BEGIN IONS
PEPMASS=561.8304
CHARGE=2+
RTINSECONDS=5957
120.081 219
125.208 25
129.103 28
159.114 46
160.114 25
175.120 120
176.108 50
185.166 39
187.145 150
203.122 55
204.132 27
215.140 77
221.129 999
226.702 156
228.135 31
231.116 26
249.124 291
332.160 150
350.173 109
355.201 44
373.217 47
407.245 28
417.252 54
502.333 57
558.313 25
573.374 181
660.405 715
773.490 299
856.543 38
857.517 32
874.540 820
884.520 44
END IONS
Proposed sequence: TFTLSATLLR
Match probability: 99%
Close rivals: none in contention
PTMs: none; Calculated monoisotopic mass: 1121.6445 Da; Precursor mass error: +1.6 ppm; Intensity explained: 85%; Cleavages seen: 6 of 9; Protein match: Zinc finger protein 629 (ZNF629, Q9UEG4); Residues: 382-391; Taxon: Homo sapiens; Stretches of unproven order: T1-F2, T7-L9
Labelled peaks:
120.081 F immonium
175.120 y1
187.145 int. TL-CO
215.140 int. TL
221.129 a2
231.116 b2-H2O
249.124 b2
332.160 b3-H2O
350.173 b3
502.333 y4
573.374 y5
660.405 y6
773.490 y7
857.517 y8-NH3
874.540 y8

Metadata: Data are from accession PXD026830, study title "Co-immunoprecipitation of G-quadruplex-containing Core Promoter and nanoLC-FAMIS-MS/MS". Sample from Homo sapiens. Sample details: strain: HEK293T; material: nuclear extract; extract: pull-down with biotinylated G4-containing core promoter DNA; treatment: vehicle (DMSO). The peptides come from proteins digested with trypsin. Acquisition details: instrument Orbitrap Exploris 480, fragmentation HCD.